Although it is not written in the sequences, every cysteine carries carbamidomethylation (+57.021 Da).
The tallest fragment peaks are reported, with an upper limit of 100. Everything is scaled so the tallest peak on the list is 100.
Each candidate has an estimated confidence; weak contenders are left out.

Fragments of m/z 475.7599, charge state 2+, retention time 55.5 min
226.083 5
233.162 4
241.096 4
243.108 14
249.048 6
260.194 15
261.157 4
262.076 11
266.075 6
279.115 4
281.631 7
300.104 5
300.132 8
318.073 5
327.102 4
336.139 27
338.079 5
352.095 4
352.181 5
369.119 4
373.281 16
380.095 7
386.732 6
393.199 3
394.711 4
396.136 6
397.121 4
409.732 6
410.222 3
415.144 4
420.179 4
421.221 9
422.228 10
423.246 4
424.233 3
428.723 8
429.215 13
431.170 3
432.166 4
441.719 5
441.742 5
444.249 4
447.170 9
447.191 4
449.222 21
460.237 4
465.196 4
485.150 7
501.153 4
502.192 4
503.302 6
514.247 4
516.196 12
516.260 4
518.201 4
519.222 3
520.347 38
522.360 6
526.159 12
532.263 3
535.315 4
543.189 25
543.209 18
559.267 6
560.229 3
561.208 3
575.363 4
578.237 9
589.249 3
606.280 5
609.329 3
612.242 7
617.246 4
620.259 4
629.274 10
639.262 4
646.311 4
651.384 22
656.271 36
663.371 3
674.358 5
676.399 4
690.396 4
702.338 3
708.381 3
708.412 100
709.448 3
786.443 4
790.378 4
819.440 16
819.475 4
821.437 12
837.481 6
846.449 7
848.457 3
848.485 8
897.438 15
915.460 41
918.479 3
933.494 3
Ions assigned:
260.194 y2
373.281 y3
520.347 y4
651.384 y5
708.412 y6
243.108 b2
300.132 b3
431.170 b4
578.237 b5
819.440 y7-NH3
410.222 y7-NH3++
226.083 b2-NH3
560.229 b5-H2O
561.208 b5-NH3
336.139 int. GMF
449.222 int. GMFI
Plausible peptides: {"NQGMFILK": 0.98}
Cleavages seen: 5 of 7
Species: Flavobacterium johnsoniae
Observed mass: 949.505 Da
Specificity: one end was not made by the enzyme
Stretches of unproven order: N1-Q2, L7-K8

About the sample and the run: Sample origin: Flavobacterium johnsoniae. The sample: medium: CYE medium. The protein sample was treated with trypsin for digestion. Instrument used: timsTOF Pro.